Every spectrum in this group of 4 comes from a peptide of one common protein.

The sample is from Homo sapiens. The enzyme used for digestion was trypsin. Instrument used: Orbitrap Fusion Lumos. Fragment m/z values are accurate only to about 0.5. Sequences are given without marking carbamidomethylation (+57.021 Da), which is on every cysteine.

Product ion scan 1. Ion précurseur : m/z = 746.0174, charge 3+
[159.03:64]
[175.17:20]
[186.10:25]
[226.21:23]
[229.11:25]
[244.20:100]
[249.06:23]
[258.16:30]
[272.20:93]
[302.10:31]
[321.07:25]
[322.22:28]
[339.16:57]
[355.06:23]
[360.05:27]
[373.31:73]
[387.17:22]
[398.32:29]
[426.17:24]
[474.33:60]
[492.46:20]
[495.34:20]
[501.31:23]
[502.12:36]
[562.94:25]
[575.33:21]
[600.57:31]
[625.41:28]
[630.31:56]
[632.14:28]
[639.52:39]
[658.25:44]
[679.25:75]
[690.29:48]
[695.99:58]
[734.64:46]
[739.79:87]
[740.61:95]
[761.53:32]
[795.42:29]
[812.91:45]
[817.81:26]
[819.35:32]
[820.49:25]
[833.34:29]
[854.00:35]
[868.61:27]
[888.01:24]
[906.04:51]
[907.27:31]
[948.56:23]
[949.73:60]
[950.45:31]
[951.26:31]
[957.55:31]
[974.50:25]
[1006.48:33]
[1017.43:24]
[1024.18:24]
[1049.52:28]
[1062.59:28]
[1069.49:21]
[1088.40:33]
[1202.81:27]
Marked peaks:
| m/z | ion |
|---|---|
| 679.25 | y(19)³⁺ |
| 373.31 | y(3) |
| 474.33 | y(4) |
| 949.73 | y(18)²⁺ |
| 339.16 | b(3) |
| 630.31 | b(6) |
| 906.04 | y(17)²⁺ |
| 690.29 | y(6) |
| 819.35 | y(7) |
| 1062.59 | y(9) |
| 632.14 | y(11)²⁺ |
| 322.22 | b(3)-NH3 |
| 817.81 | b(16)²⁺ |
| 974.50 | b(10) |
| 321.07 | b(3)-H2O |
| 426.17 | b(4) |
| 575.33 | y(10)²⁺ |
| 1069.49 | b(11)-H2O |
Assignment: SNHSFGSLGSLSDKESETPEK [secure]

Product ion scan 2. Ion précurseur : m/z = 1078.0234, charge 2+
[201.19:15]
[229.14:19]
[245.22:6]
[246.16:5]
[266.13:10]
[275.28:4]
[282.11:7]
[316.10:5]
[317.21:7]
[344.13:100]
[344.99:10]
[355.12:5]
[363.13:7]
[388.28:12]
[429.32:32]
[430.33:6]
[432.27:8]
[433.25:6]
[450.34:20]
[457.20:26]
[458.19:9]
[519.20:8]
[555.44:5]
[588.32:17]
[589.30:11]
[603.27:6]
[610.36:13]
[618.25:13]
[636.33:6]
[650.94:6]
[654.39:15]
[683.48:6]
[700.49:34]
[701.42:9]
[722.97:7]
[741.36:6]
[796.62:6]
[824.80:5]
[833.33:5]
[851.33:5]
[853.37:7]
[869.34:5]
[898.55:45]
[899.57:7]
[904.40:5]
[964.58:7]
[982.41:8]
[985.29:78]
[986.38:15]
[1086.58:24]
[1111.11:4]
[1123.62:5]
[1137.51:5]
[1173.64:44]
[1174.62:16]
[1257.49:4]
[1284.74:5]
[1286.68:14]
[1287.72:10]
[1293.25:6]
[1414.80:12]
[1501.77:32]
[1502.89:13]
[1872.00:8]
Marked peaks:
| m/z | ion |
|---|---|
| 985.29 | y(20)²⁺ |
| 898.55 | y(10) |
| 1173.64 | y(13) |
| 700.49 | y(8) |
| 1501.77 | y(16) |
| 1086.58 | y(12) |
| 450.34 | b(5)-H2O |
| 229.14 | y(2)-NH3 |
| 1174.62 | y(13) iso1 |
| 654.39 | b(6) |
| 1286.68 | y(14) |
| 1502.89 | y(16) iso1 |
| 1414.80 | y(15) |
| 388.28 | y(4) |
| 1287.72 | y(14) iso1 |
| 266.13 | b(3)-H2O |
| 701.42 | y(8) iso1 |
| 982.41 | b(9) |
| 1872.00 | y(19) |
| 317.21 | y(3) |
| 899.57 | y(10) iso1 |
| 964.58 | b(9)-H2O |
| 363.13 | b(4)-H2O |
| 636.33 | b(6)-H2O |
| 603.27 | y(7) |
| 741.36 | b(7) |
| 683.48 | y(8)-NH3 |
| 246.16 | y(2) |
| 869.34 | b(8) |
| 851.33 | b(8)-H2O |
| 1257.49 | b(12) |
Assignment: EGPPSWSQLSTSPTPGSAAAAR [secure]

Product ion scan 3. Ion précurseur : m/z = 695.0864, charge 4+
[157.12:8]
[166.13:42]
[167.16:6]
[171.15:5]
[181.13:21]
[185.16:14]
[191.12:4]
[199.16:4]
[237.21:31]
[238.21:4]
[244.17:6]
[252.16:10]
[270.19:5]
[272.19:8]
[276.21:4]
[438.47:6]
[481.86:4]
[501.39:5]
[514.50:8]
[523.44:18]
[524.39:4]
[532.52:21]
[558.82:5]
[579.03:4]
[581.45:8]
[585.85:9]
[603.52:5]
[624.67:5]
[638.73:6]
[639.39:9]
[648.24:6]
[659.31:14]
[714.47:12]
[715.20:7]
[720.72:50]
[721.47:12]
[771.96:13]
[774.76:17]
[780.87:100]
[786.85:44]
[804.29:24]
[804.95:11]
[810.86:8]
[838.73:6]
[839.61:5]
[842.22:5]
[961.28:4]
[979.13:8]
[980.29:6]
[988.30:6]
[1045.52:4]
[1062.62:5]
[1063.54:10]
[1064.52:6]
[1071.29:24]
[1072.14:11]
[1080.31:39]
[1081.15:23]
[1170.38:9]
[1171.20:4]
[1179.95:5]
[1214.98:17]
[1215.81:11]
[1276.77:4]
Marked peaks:
| m/z | ion |
|---|---|
| 720.72 | b(21)³⁺ |
| 786.85 | b(23)³⁺ |
| 166.13 | y(1) |
| 1080.31 | b(21)²⁺ |
| 237.21 | y(2) |
| 1071.29 | b(21)-H2O²⁺ |
| 532.52 | b(10)²⁺ |
| 523.44 | b(10)-H2O²⁺ |
| 1214.98 | b(24)²⁺ |
| 185.16 | b(2) |
| 721.47 | b(7)-NH3 |
| 1063.54 | b(10) |
| 1170.38 | b(23)-H2O²⁺ |
| 157.12 | a(2) or b(3)²⁺ |
| 979.13 | b(19)-H2O²⁺ |
| 988.30 | b(19)²⁺ |
| 1064.52 | b(10) iso1 |
| 438.47 | b(8)²⁺ |
| 481.86 | b(9)²⁺ |
| 1045.52 | b(10)-H2O |
Assignment: SPQNSHSHSTPSSSVRPNSPSPTALAF [secure]

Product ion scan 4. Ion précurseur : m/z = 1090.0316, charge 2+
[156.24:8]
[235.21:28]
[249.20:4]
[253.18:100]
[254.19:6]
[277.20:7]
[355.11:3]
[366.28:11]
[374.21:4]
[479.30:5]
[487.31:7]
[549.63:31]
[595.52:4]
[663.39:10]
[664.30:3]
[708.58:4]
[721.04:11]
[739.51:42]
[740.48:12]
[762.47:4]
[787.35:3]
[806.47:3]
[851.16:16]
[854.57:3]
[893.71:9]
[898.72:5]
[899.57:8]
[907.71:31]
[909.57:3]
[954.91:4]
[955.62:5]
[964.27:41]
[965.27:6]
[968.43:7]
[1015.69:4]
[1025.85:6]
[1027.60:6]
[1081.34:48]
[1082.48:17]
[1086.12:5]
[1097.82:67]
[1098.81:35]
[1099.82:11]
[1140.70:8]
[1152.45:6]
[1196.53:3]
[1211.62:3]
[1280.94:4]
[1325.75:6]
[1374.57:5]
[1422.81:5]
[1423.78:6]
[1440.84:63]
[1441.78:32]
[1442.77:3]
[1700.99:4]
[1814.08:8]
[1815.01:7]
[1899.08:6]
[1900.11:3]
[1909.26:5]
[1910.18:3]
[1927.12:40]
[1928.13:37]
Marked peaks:
| m/z | ion |
|---|---|
| 253.18 | y(2) |
| 1440.84 | b(12) |
| 1081.34 | prec-H2O²⁺ |
| 739.51 | y(6) |
| 964.27 | b(16)²⁺ |
| 1927.12 | b(16) |
| 1928.13 | b(16) iso1 |
| 1441.78 | b(12) iso1 |
| 907.71 | b(15)²⁺ |
| 235.21 | y(2)-H2O |
| 851.16 | b(14)²⁺ |
| 740.48 | y(6) iso1 |
| 366.28 | y(3) |
| 721.04 | b(12)²⁺ |
| 663.39 | b(5) |
| 1140.70 | b(9) |
| 899.57 | b(7) |
| 1814.08 | b(15) |
| 156.24 | y(1) |
| 1815.01 | b(15) iso1 |
| 1325.75 | b(11) |
| 1025.85 | y(17)²⁺ |
| 1423.78 | b(12)-NH3 |
| 1027.60 | b(8) |
| 1899.08 | a(16) |
| 479.30 | y(4) |
| 1422.81 | b(12)-H2O |
| 1700.99 | b(14) |
| 1280.94 | y(11) |
| 762.47 | b(6) |
| 664.30 | b(5) iso1 |
| 854.57 | y(7) |
| 1211.62 | b(10) |
Assignment: EDRFDVHQLANDPYLLPH [probable]

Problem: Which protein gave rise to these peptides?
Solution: Serine/threonine-protein kinase tousled-like 1 (TLK1, Q9UKI8).

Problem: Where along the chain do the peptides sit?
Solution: EGPPSWSQLSTSPTPGSAAAAR (11-32), SNHSFGSLGSLSDKESETPEK (94-114), SPQNSHSHSTPSSSVRPNSPSPTALAF (170-196), EDRFDVHQLANDPYLLPH (720-737).

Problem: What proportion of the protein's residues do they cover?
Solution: They cover 11% of the protein, 88 of its 766 residues.